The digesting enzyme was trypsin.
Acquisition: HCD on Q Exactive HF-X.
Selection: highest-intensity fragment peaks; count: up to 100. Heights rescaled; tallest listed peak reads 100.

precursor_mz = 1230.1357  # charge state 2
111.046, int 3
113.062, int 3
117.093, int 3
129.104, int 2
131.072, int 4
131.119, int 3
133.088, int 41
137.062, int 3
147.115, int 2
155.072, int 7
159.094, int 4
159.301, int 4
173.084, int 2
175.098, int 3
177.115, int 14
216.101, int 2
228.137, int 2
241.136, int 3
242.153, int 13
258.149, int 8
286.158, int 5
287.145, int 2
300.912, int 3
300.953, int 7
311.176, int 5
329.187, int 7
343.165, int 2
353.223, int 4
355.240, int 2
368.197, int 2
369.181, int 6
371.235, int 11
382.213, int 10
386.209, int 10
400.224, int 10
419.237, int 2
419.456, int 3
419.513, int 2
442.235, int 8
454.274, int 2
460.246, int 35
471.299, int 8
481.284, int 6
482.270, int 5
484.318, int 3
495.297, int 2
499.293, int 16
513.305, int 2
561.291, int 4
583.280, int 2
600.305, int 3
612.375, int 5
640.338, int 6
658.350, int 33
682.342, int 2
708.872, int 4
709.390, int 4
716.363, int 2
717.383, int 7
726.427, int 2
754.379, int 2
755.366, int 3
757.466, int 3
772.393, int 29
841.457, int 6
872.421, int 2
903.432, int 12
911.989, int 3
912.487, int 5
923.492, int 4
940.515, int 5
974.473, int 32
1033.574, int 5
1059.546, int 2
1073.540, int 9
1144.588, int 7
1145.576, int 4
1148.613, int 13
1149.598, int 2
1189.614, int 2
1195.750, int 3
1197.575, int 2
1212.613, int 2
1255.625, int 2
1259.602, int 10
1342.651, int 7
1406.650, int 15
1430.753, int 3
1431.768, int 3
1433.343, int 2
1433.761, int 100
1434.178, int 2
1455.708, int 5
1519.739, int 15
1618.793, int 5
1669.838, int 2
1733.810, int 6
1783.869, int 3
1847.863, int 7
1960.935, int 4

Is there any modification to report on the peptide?
Yes. Modification list: oxidation on M11.

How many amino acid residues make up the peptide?
Number of residues: 23.

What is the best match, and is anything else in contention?
IQSAVLNDVIM[Oxidation]DAVAMNPTPTDK (confidence 0.90)

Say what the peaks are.
129.104	y1-H2O
147.115	y1
216.101	int. QS
228.137	int. LN
242.153	b2
258.149	int. SAV
311.176	b3-H2O
329.187	b3
343.165	int. LND
371.235	int. SAVL
382.213	b4-H2O
386.209	int. QSAV
400.224	b4
442.235	y4-H2O
460.246	y4
471.299	a5
481.284	b5-H2O
482.270	b5-NH3
499.293	b5
561.291	y5
612.375	b6
640.338	y6-H2O
658.350	y6
709.390	b7-NH3
726.427	b7
754.379	y7-H2O
755.366	y7-NH3
772.393	y7
841.457	b8
903.432	y8
923.492	b9-NH3
940.515	b9
974.473	y9
1073.540	y10
1144.588	y11
1259.602	y12
1342.651	y13-CH4SO
1406.650	y13
1519.739	y14
1618.793	y15
1669.838	b16-H2O
1733.810	y16
1783.869	b17-H2O
1847.863	y17
1960.935	y18